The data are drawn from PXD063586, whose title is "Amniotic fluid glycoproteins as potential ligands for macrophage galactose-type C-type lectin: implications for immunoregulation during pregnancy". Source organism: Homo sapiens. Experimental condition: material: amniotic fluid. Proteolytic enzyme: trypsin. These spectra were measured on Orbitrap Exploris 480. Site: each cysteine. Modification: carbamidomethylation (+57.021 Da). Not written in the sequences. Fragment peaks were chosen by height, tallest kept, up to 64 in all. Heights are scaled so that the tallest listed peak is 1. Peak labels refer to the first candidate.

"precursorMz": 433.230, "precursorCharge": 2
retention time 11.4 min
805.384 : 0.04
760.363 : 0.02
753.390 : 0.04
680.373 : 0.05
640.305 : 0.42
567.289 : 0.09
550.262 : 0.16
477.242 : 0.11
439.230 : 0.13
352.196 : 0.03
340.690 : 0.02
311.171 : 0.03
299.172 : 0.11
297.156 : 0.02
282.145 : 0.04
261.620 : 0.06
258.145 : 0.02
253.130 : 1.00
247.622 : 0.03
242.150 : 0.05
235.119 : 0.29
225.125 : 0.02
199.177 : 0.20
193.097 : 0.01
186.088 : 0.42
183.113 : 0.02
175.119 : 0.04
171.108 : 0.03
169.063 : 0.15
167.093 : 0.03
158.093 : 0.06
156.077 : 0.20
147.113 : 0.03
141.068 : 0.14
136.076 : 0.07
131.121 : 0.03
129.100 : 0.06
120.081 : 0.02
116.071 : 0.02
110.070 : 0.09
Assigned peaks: y1 (156.077); y2 (253.130); y3 (352.196); y4 (439.230); y5 (567.289); y6 (680.373); y6(2+) (340.690); b2 (186.088); b3 (299.172); y2-H2O (235.119); y5-NH3 (550.262); b2-NH3 (169.063); b3-NH3 (282.145); a2 (158.093); internal LQ (242.150); imm. H (110.070)
Candidate peptides:
- ANLQSVPH (confidence 0.99)
Modified residues: none | Chemical formula: C37H60N12O12 | Cleavages seen: 6 of 7 | Organism: Homo sapiens | Peptide ends: one end was not made by the enzyme